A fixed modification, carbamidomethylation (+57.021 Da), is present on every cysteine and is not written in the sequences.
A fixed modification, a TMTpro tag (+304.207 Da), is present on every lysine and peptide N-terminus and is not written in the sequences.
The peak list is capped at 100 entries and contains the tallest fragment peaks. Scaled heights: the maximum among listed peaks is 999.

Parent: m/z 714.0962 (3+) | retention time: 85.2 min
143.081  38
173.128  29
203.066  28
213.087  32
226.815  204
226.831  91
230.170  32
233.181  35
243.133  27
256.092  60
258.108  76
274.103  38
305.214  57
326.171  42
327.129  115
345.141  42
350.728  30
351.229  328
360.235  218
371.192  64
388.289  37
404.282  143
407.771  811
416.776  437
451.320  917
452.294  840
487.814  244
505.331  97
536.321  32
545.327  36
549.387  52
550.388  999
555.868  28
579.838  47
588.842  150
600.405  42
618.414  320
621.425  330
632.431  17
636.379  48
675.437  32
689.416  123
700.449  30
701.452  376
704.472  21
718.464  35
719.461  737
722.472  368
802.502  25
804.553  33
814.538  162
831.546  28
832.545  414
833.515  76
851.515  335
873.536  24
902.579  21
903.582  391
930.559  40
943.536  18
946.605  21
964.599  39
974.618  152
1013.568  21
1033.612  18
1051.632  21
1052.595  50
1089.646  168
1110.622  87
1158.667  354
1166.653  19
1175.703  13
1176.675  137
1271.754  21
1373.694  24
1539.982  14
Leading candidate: VTITIAADSIETAVK - near certain
PTMs: only the fixed ones
Elemental formula: C83[13C]14H168N18[15N]4O30
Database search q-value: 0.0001
Measured neutral mass: 2139.267 Da
Residues the ladder does not order: none
Peaks accounted for: {"int. AA": 143.081, "int. DS": 203.066, "int. IE": 243.133, "int. ADS-H2O": 256.092, "int. AAD": 258.108, "int. ADS": 274.103, "tag ion": 305.214, "int. AADS": 345.141, "int. IAAD": 371.192, "b1": 404.282, "y1": 451.320, "b2": 505.331, "y2": 550.388, "b3-H2O": 600.405, "b3": 618.414, "y3": 621.425, "b4-H2O": 701.452, "b4": 719.461, "y4": 722.472, "a5": 804.553, "b5-H2O": 814.538, "b5": 832.545, "y5": 851.515, "b6": 903.582, "y6": 964.599, "b7": 974.618, "y7-H2O": 1033.612, "y7": 1051.632, "b8": 1089.646, "b9-H2O": 1158.667, "y8": 1166.653, "b9": 1176.675, "b10-H2O": 1271.754}
Probable second peptide in the scan: VVADIAGVPAQINIAEVR, charge 3, m/z 713.75; its peaks: b4 689.416, b5 802.502, b6 873.536, b7 930.559, y9 1013.568, y10 1110.622

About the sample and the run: Peptides were produced with trypsin as the protease. Recorded on Orbitrap Fusion Lumos.